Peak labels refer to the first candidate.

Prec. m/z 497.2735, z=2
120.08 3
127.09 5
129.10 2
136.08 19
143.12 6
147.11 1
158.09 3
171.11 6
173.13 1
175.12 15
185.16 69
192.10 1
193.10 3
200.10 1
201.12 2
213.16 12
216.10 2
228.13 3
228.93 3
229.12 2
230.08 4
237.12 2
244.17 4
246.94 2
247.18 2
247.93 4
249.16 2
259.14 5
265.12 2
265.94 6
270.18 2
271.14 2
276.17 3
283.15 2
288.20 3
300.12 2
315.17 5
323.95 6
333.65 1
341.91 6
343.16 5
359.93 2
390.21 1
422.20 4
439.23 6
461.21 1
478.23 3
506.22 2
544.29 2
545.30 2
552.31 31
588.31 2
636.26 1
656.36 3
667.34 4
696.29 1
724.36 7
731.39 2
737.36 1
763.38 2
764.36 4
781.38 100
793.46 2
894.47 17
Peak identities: y1 at 175.12; y2 at 276.17; y3 at 439.23; y4 at 552.31; y5 at 667.34; y6 at 724.36; y7 at 781.38; y8 at 894.47; b2 at 213.16; b3 at 270.18; y1-NH3 at 158.09; y2-NH3 at 259.14; y3-NH3 at 422.20; y7-H2O at 763.38; y7-NH3 at 764.36; a2 at 185.16; internal-LG-CO at 143.12; internal-LG at 171.11; internal-DL-CO at 201.12; internal-LGG at 228.13; internal-DL at 229.12; internal-GGD at 230.08; internal-YT-CO at 237.12; internal-YT at 265.12; internal-LGGD at 343.16; immonium Y at 136.08
Candidate: VLGGDLYTR
Estimated confidence: 0.99
Next best: none found
Calculated monoisotopic mass: 992.5291 Da
Error: +3.4 ppm
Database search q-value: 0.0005
From protein: SUMO-activating enzyme subunit (PTSG_06582, F2UG83)
Taxon: Salpingoeca rosetta
Order taken from the database: none

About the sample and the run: Enzyme: trypsin.